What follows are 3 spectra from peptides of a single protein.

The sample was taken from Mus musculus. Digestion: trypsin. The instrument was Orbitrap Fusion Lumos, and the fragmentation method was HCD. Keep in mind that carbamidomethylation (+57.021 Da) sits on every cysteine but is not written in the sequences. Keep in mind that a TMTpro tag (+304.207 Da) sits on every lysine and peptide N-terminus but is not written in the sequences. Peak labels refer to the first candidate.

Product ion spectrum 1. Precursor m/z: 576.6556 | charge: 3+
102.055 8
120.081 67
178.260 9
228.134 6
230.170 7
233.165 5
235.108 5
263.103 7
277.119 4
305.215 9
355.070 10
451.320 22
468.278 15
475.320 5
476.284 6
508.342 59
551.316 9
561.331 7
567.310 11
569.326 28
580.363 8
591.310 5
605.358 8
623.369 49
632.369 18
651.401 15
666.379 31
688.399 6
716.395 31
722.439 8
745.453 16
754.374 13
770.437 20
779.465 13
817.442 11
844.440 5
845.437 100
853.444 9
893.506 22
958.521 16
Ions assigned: {"imm. E": 102.055, "imm. F": 120.081, "internal FD-CO": 235.108, "internal FD": 263.103, "internal FE": 277.119, "intact tag": 305.215, "y(1)": 451.320, "b(1)": 468.278, "y(2)": 508.342, "b(2)-H2O": 551.316, "b(2)": 569.326, "y(3)-H2O": 605.358, "y(3)": 623.369, "a(3)": 688.399, "b(3)": 716.395, "y(4)": 770.437, "a(4)": 817.442, "b(4)": 845.437, "b(5)": 958.521}
Sequence: YTFEIFDGK (prob. 0.99)

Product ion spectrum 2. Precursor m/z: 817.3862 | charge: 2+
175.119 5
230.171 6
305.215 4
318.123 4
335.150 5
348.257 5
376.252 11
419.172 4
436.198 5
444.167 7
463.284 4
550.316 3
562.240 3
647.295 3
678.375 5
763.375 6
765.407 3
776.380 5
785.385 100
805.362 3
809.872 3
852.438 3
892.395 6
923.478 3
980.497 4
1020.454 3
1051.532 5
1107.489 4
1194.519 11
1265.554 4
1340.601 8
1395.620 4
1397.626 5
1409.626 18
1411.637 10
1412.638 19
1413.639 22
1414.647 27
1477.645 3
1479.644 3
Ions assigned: {"y(1)": 175.119, "intact tag": 305.215, "y(2)-NH3": 318.123, "y(2)": 335.150, "a(1)": 348.257, "b(1)": 376.252, "y(3)-NH3": 419.172, "y(3)": 436.198, "b(2)": 463.284, "b(3)": 550.316, "y(6)-CH4SO": 647.295, "b(4)": 678.375, "b(5)": 765.407, "precursor-CH4SO++": 785.385, "y(8)-CH4SO": 805.362, "b(6)": 852.438, "y(9)-CH4SO": 892.395, "b(7)": 923.478, "b(8)": 980.497, "y(10)-CH4SO": 1020.454, "b(9)": 1051.532, "y(11)-CH4SO": 1107.489, "y(12)-CH4SO": 1194.519}
Sequence: ASSQSSAGAM(ox)TCR (prob. 0.99)

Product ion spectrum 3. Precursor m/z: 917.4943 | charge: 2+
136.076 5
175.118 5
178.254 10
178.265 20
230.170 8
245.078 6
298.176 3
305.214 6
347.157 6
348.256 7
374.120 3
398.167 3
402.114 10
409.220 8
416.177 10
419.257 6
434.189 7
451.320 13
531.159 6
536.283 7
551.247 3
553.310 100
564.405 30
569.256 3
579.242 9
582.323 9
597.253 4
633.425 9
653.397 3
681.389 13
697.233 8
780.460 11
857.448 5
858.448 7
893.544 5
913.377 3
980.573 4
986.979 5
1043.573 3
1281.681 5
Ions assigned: {"imm. Y": 136.076, "y(1)": 175.118, "intact tag": 305.214, "b(1)": 419.257, "y(5)-NH3": 536.283, "y(5)": 553.310, "b(2)": 582.323, "a(3)": 653.397, "b(3)": 681.389, "b(4)": 780.460, "b(5)": 893.544, "b(6)": 980.573, "b(8)": 1281.681}
Sequence: NYVVLSWDPPSPR (prob. 0.99)

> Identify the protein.
Myomesin 2 (Myom2, Q14BI5).

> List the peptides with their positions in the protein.
ASSQSSAGAMTCR (57-69), NYVVLSWDPPSPR (525-537), YTFEIFDGK (1301-1309).

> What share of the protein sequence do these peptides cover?
Covered: 35 of 1463 residues = 2%.